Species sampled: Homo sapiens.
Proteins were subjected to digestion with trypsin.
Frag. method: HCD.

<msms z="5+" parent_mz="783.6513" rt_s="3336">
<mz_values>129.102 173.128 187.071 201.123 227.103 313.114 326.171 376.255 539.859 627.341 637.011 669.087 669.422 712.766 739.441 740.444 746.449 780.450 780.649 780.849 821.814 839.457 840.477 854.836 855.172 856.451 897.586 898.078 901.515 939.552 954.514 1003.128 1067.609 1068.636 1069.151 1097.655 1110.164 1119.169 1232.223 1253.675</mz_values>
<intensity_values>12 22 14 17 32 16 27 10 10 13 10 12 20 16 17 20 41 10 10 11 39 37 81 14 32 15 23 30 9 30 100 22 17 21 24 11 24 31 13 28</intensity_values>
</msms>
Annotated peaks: y1-H2O+ at 129.102 | a2+ at 173.128 | internal-GE at 187.071 | b2+ at 201.123 | internal-PE at 227.103 | internal-PEV at 326.171 | y3+ at 376.255 | b10++ at 539.859 | y11++ at 627.341 | b18+++ at 669.087 | b18+++ isotope at 669.422 | b19+++ at 712.766 | y6+ at 739.441 | b20+++ at 746.449 | b22+++ at 821.814 | y15++ at 839.457 | y7+ at 840.477 | b23+++ at 854.836 | b23+++ isotope at 855.172 | b16++ at 897.586 | y8+ at 939.552 | b18++ at 1003.128 | y9+ at 1067.609 | b20-H2O++ at 1110.164 | b20++ at 1119.169 | b22++ at 1232.223 | y11+ at 1253.675
Candidates:
1. TVIPRKVVGKFSIRLVPNMTPEVVGEQVTSYLTKK - 0.90
PTMs: none
Monoisotopic mass: 3913.2227 Da
Source protein: Cytosolic non-specific dipeptidase (CNDP2, Q96KP4)
Taxon: Homo sapiens
Observed mass: 3913.220 Da